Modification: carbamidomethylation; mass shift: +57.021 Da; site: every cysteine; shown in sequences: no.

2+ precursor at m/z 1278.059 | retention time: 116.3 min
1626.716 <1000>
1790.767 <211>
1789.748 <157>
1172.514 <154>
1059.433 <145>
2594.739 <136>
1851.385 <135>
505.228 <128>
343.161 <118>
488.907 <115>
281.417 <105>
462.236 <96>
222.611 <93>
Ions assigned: 505.228 y4; 1059.433 y8; 1172.514 y9 +I; 1626.716 y13; 1789.748 y14 +Y; 343.161 b3 +IND
Top candidate: INDFEFYPDIEIYDEFENDK - 90%
Modified residues: none
Chemical formula: C118H159N23O41
Taxon: Bacillus subtilis
Order taken from the database: I1-D3, F4-F6, P8-E11, Y13-F16, E17-K20

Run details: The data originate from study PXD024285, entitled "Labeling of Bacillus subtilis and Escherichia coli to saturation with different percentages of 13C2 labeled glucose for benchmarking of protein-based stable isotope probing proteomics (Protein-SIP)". Species in the dataset: Escherichia coli and Bacillus subtilis subsp. subtilis 6051-HGW. The sample: strain: ATCC 6051; material: cells; medium: Bacillus minimal medium with glucose; treatment: glucose-2-13C labeling; dose: 0% 13C2 glucose (natural abundance). Enzyme used for proteolysis: trypsin. Spectra were acquired by HCD fragmentation; the instrument was Q Exactive Plus.